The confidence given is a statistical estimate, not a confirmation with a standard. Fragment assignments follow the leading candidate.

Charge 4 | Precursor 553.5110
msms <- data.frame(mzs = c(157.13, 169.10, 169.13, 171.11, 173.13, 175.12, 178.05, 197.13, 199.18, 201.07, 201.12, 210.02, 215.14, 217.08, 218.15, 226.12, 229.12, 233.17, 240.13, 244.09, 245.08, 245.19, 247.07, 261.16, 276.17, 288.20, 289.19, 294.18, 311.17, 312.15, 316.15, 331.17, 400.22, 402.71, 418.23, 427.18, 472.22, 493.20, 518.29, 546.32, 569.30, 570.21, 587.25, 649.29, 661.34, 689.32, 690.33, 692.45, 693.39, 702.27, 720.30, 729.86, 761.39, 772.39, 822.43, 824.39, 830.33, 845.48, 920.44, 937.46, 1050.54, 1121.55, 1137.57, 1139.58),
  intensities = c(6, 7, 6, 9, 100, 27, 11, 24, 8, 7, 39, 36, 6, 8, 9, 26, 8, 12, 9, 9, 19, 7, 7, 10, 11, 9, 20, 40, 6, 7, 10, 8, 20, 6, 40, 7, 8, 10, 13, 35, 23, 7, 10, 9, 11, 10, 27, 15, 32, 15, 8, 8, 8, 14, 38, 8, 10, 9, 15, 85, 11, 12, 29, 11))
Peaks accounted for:
y2	218.15
y3	289.19
y4	418.23
y5	546.32
y6	693.39
y7	822.43
y8	937.46
y9	1050.54
y10	1137.57
y10^2	569.30
b2	247.07
y2-NH3	201.12
y4-H2O	400.22
y7-H2O^2	402.71
y8-NH3	920.44
SLD internal	316.15
Ranked matches:
  MDKNNDDQISLDEFKEAAK (very high)
Mods: none
Elemental formula: C92H147N25O36S
Calculated monoisotopic mass: 2210.0161 Da
Intensity explained: 39%
Cleavages seen: 10 of 18
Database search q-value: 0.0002
Stretches of unproven order: M1-D2, K3-I9, A18-K19

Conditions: Conditions of this sample: organism: Carassius carassius. Proteins were cut into peptides with trypsin. Acquired on Q Exactive.